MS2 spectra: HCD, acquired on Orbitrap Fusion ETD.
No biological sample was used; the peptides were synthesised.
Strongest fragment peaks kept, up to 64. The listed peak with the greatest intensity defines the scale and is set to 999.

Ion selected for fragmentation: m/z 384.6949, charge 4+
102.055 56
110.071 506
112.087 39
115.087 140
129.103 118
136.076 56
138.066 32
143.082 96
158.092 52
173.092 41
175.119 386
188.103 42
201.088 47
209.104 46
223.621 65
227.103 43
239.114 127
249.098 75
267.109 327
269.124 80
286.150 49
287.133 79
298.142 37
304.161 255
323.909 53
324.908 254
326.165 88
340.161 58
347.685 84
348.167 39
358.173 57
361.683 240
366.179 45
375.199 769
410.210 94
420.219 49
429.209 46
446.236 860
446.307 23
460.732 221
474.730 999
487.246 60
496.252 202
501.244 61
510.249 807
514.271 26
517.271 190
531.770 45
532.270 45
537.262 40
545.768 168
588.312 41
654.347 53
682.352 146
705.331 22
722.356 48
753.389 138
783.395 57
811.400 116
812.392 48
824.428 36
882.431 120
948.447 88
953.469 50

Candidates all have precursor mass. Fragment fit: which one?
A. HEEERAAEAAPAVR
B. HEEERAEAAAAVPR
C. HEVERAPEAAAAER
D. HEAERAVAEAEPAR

Answer: C (HEVERAPEAAAAER).

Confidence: 99%
Fragment matches: y1 = 175.119; y2 = 304.161; y3 = 375.199; y3++ = 188.103; y4 = 446.236; y4++ = 223.621; y5 = 517.271; y6 = 588.312; b2 = 267.109; b3 = 366.179; b5++ = 326.165; b6 = 722.356; b6++ = 361.683; b7++ = 410.210; b8 = 948.447; b8++ = 474.730; b9++ = 510.249; b10++ = 545.768; y1-NH3 = 158.092; y2-H2O = 286.150; y2-NH3 = 287.133; y3-NH3 = 358.173; y4-NH3 = 429.209; b2-H2O = 249.098; b3-H2O = 348.167; b6-NH3 = 705.331; b9-H2O++ = 501.244; a2 = 239.114; internal AA-CO = 115.087; internal AA = 143.082; internal EA-CO = 173.092; internal EA = 201.088; internal PE = 227.103; internal APE = 298.142; immonium E = 102.055; immonium H = 110.071; immonium R-NH3 = 112.087